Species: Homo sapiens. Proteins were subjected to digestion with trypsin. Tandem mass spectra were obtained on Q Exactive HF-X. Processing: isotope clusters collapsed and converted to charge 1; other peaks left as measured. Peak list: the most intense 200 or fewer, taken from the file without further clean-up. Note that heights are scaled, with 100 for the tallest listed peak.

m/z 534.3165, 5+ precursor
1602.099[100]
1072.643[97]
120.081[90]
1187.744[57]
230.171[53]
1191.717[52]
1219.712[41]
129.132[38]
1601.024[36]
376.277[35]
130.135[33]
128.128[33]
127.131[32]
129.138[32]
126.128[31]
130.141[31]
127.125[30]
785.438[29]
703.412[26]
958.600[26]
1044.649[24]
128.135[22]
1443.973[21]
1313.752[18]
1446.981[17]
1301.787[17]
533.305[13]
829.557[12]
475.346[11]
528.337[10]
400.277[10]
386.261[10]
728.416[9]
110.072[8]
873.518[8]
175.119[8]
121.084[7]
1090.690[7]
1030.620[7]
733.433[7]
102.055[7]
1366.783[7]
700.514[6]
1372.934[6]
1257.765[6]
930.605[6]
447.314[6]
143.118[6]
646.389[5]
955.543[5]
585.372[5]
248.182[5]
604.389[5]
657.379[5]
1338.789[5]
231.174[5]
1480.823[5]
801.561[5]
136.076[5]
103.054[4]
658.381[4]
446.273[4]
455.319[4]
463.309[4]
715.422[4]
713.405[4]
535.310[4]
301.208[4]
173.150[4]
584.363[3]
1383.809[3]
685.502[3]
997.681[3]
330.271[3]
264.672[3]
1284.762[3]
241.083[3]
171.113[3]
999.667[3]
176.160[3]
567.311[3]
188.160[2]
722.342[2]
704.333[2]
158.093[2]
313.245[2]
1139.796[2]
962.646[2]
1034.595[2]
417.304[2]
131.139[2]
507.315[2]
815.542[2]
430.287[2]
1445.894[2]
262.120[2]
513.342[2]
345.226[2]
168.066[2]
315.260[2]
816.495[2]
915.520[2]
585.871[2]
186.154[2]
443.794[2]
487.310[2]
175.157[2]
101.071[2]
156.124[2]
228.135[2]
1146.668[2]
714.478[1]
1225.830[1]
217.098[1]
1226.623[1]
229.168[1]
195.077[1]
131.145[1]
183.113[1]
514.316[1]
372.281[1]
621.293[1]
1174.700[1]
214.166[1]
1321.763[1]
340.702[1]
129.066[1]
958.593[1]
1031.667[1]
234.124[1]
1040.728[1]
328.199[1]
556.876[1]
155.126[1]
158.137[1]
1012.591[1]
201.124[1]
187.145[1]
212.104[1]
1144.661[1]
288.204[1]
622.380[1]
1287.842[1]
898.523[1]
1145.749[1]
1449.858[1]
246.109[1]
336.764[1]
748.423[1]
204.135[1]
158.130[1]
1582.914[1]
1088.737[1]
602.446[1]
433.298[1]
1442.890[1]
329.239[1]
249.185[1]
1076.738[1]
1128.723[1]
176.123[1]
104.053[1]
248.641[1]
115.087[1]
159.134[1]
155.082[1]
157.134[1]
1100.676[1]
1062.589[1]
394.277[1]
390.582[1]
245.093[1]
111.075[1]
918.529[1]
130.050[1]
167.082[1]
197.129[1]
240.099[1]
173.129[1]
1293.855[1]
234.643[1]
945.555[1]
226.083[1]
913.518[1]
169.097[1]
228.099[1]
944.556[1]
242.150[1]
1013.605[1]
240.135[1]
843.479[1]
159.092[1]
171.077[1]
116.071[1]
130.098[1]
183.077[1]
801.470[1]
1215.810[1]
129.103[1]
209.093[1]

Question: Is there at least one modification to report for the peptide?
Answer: Yes. On the peptide: a TMT 6/10/11-plex tag on the N-terminus, a TMT 6/10/11-plex tag on K2, a TMT 6/10/11-plex tag on K10 and a TMT 6/10/11-plex tag on K14.

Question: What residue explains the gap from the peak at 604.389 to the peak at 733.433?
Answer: The residue mass of glutamate (E) is 129.043, which matches the gap of 129.044.

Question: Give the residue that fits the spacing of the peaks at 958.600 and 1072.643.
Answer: It works out to 114.043, which fits asparagine (N) (residue mass 114.043).

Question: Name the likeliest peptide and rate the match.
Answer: (+229.16)-LK(+229.16)EENFFNPK(+229.16)EEVK(+229.16)
Assignment confidence: 0.99
Runners-up: none in contention

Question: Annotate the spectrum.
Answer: 102.055 immonium E, 120.081 immonium F, 121.084 immonium F M+1, 126.128 tag reporter, 127.125 tag reporter, 127.131 tag reporter, 128.128 tag reporter, 128.135 tag reporter, 129.132 tag reporter, 129.138 tag reporter, 130.135 tag reporter, 130.141 tag reporter, 131.139 tag reporter, 131.145 tag reporter, 212.104 int(NP), 230.171 tag ion, 231.174 tag ion M+1, 234.124 int(NF-CO), 262.120 int(NF), 315.260 a1, 376.277 y1, 455.319 int(PK(+229.16)), 475.346 y2, 487.310 int(K(+229.16)E), 584.363 int(PK(+229.16)E), 585.372 y6-H2O++, 585.871 y6-H2O++ M+1, 604.389 y3, 700.514 b2, 713.405 int(PK(+229.16)EE), 715.422 y4-H2O, 733.433 y4, 801.561 a3, 829.557 b3, 930.605 a4, 958.600 b4, 1044.649 a5, 1072.643 b5, 1090.690 y5, 1187.744 y6, 1191.717 a6, 1219.712 b6, 1284.762 y7-NH3, 1301.787 y7, 1338.789 a7, 1366.783 b7, 1480.823 b8

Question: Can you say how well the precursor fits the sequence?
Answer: Expected m/z 534.3164; deviation +0.2 ppm.

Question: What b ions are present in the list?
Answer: b2, b3, b4, b5, b6, b7 and b8.